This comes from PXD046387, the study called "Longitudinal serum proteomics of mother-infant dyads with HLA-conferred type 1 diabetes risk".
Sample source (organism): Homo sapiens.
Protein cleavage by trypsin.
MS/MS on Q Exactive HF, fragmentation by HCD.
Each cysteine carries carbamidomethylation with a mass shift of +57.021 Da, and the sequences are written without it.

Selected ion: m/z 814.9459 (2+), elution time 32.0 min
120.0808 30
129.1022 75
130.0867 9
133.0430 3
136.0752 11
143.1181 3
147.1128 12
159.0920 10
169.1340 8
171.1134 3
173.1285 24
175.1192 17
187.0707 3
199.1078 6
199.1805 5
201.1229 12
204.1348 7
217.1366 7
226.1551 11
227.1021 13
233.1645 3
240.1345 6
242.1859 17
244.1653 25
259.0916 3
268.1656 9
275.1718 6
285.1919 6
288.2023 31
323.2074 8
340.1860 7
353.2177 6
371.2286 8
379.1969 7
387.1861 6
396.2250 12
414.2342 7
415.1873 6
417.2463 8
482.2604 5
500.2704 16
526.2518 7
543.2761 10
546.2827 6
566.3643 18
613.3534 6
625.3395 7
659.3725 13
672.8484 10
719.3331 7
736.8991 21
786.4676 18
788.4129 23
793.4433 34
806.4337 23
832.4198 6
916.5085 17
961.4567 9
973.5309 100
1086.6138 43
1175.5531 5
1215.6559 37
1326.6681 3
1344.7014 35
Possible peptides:
#1 [Carbamyl]-LKEEIGKELEELR	85%
#2 something else	15%
Elemental formula: C70H121N19O25 | Mass error: -0.5 ppm | Backbone bonds with an ion: 12 of 12 | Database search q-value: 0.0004 | Species: Homo sapiens | Observed mass: 1627.877 Da | Residues whose order the peaks leave open: none
Ion assignments:
973.5309  y8
129.1022  a1
1086.6138  y9
1215.6559  y10
1344.7014  y11
288.2023  y2
806.4337  precursor-NH3 2+
788.4129  y6
736.8991  y12 2+
175.1192  y1
916.5085  y7
500.2704  int. KEEI
659.3725  y5
396.2250  b3-H2O
672.8484  y11 2+
543.2761  b4
268.1656  b2-NH3
371.2286  int. KEL
417.2463  y3
526.2518  b4-NH3
414.2342  b3
353.2177  int. KEL-H2O
285.1919  b2
387.1861  int. KEE
546.2827  y4
259.0916  int. EE
171.1134  int. IG
143.1181  int. IG-CO